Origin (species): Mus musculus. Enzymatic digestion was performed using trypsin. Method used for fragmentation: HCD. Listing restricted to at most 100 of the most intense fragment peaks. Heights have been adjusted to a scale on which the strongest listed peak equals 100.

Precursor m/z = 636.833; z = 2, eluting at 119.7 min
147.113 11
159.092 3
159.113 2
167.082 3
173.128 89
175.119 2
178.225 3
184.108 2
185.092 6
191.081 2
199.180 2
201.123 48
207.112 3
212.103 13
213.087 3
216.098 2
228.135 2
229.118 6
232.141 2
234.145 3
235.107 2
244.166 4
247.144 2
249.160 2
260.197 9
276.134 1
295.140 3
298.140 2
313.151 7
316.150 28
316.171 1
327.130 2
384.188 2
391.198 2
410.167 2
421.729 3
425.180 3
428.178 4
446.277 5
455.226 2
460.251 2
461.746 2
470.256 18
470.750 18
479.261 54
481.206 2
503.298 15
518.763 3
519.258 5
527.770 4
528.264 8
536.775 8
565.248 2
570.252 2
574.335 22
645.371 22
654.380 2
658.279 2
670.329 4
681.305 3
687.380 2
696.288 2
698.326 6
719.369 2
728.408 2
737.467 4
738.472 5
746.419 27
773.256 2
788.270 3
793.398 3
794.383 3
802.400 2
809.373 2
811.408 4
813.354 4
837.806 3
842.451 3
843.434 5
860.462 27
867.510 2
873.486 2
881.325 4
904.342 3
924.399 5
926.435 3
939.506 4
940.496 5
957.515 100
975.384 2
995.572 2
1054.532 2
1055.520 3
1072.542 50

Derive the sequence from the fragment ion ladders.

Given a precursor m/z of 636.833 and a charge of 2+, the neutral mass equals 1271.651 Da.

y series (read from the C-terminus; start 19.018, water plus a proton):
y1 147.113: +128.095 = K
y2 260.197: +113.084 = L/I
y3 446.277: +186.080 = W
y4 503.298: +57.021 = G
y5 574.335: +71.037 = A
y6 645.371: +71.036 = A
y7 746.419: +101.048 = T
y8 860.462: +114.043 = N
y9 957.515: +97.053 = P
y10 1072.542: +115.027 = D
Final y -> MH+: 200.12 = a gap consistent with L/I + S, or T + V

The b ladder begins at 1.007 (a proton) and is read from the N-terminus:
b2 201.123: +200.116 = a gap consistent with L/I + S, or T + V
b3 316.150: +115.027 = D

The steps fix <gap 200.116>DPNTAAGWLK, where a mass stands for residues that they leave open. L stands for leucine or isoleucine, which have the same mass.

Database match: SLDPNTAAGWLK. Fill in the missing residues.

SL weighs 200.116, for the gap of 200.116.
Total: 1271.651 Da calculated, 1271.651 Da from the precursor.

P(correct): 0.99
Assignments:
* 147.11 = y1
* 159.09 = imm(W)
* 173.13 = a2
* 184.11 = internal PN-CO
* 185.09 = internal DP-CO
* 201.12 = b2
* 212.10 = internal PN
* 213.09 = internal DP
* 216.10 = internal NT
* 229.12 = internal LD
* 260.20 = y2
* 295.14 = internal PNT-H2O
* 298.14 = b3-H2O
* 313.15 = internal PNT
* 316.15 = b3
* 327.13 = internal DPN
* 384.19 = internal PNTA
* 421.73 = y8-H2O 2+
* 428.18 = internal DPNT
* 446.28 = y3
* 455.23 = internal PNTAA
* 470.26 = y9-H2O 2+
* 470.75 = y9-NH3 2+
* 479.26 = y9 2+
* 503.30 = y4
* 527.77 = y10-H2O 2+
* 528.26 = y10-NH3 2+
* 536.78 = y10 2+
* 574.34 = y5
* 645.37 = y6
* 728.41 = y7-H2O
* 746.42 = y7
* 809.37 = b9-H2O
* 842.45 = y8-H2O
* 843.43 = y8-NH3
* 860.46 = y8
* 939.51 = y9-H2O
* 940.50 = y9-NH3
* 957.52 = y9
* 1054.53 = y10-H2O
* 1055.52 = y10-NH3
* 1072.54 = y10